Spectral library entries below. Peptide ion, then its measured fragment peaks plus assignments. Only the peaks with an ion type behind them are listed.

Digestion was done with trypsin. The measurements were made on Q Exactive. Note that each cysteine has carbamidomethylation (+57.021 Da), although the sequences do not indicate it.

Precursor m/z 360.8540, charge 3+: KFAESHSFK
mass=84.045, height=49 imm(E-H2O)
mass=84.082, height=999 imm(K-NH3)
mass=102.055, height=46 imm(E)
mass=110.072, height=307 imm(H)
mass=120.081, height=453 imm(F)
mass=129.103, height=301 y(1)-H2O
mass=130.087, height=110 y(1)-NH3
mass=147.113, height=115 y(1)
mass=294.182, height=32 y(2)
mass=303.157, height=19 y(5)++
mass=312.132, height=21 int(SHS)
mass=342.161, height=10 b(6)-NH3++
mass=354.141, height=12 int(ESH)
mass=355.183, height=13 prec-NH3+++
mass=358.672, height=38 y(6)-H2O++
mass=381.214, height=97 y(3)
mass=425.180, height=13 int(AESH)
mass=441.175, height=13 int(ESHS)
mass=476.733, height=12 y(8)++
mass=500.264, height=13 y(4)-H2O
mass=518.274, height=42 y(4)
mass=605.304, height=116 y(5)
mass=716.339, height=40 y(6)-H2O
mass=734.349, height=113 y(6)
mass=769.362, height=11 b(7)-H2O
mass=805.386, height=186 y(7)
How sure: very high, 99%

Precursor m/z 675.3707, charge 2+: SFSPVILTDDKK
mass=120.081, height=78 imm(F)
mass=129.103, height=303 y(1)-H2O
mass=130.087, height=79 y(1)-NH3
mass=147.113, height=130 y(1)
mass=157.098, height=71 int(SP-CO)
mass=169.134, height=253 int(PV-CO)
mass=185.093, height=112 int(SP)
mass=197.129, height=283 int(PV)
mass=207.113, height=768 a(2)
mass=235.108, height=373 b(2)
mass=266.150, height=99 int(SPV-H2O)
mass=275.208, height=227 y(2)
mass=284.161, height=173 int(SPV)
mass=304.131, height=40 b(3)-H2O
mass=310.213, height=129 int(PVI)
mass=322.140, height=125 b(3)
mass=390.236, height=107 y(3)
mass=397.246, height=101 int(SPVI)
mass=423.298, height=38 int(PVIL)
mass=445.192, height=54 int(LTDD)
mass=460.206, height=48 int(TDDK)
mass=487.251, height=81 y(4)-H2O
mass=505.263, height=82 y(4)
mass=588.302, height=39 y(5)-H2O
mass=606.311, height=353 y(5)
mass=639.371, height=35 int(PVILTD)
mass=701.384, height=33 y(6)-H2O
mass=719.396, height=657 y(6)
mass=814.471, height=67 y(7)-H2O
mass=832.479, height=868 y(7)
mass=931.548, height=351 y(8)
mass=1010.591, height=52 y(9)-H2O
mass=1028.600, height=999 y(9)
mass=1115.634, height=470 y(10)
How sure: very high, 99%

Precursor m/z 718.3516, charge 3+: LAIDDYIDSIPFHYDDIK
mass=110.071, height=244 imm(H)
mass=120.080, height=45 imm(F)
mass=129.102, height=162 y(1)-H2O
mass=130.086, height=98 y(1)-NH3
mass=136.075, height=789 imm(Y)
mass=147.112, height=204 y(1)
mass=157.133, height=675 a(2)
mass=173.128, height=43 int(SI-CO)
mass=183.112, height=51 int(SI-H2O)
mass=185.128, height=418 b(2)
mass=201.122, height=64 int(SI)
mass=203.066, height=37 int(DS)
mass=229.117, height=115 int(ID)
mass=231.060, height=48 int(DD)
mass=249.159, height=101 int(YI-CO)
mass=251.102, height=119 int(DY-CO)
mass=260.196, height=207 y(2)
mass=273.133, height=27 int(HY-CO)
mass=277.154, height=26 int(YI)
mass=279.097, height=104 int(DY)
mass=285.134, height=27 int(FH)
mass=298.139, height=88 int(IDS-H2O)
mass=300.153, height=43 int(AID)
mass=301.126, height=30 int(HY)
mass=316.149, height=76 int(IDS)
mass=344.145, height=243 int(IDD)
mass=382.185, height=132 int(PFH)
mass=392.179, height=81 int(DYI)
mass=394.124, height=291 int(DDY)
mass=479.212, height=90 int(YIDS)
mass=490.251, height=49 y(4)
mass=507.206, height=127 int(IDDY)
mass=531.181, height=166 int(HYDD)
mass=653.312, height=152 y(5)
mass=660.277, height=82 int(PFHYD)
mass=775.301, height=347 int(PFHYDD)
mass=790.370, height=207 y(6)
mass=937.442, height=37 y(7)
mass=1034.490, height=999 y(8)
mass=1234.603, height=29 y(10)
How sure: very high, 99%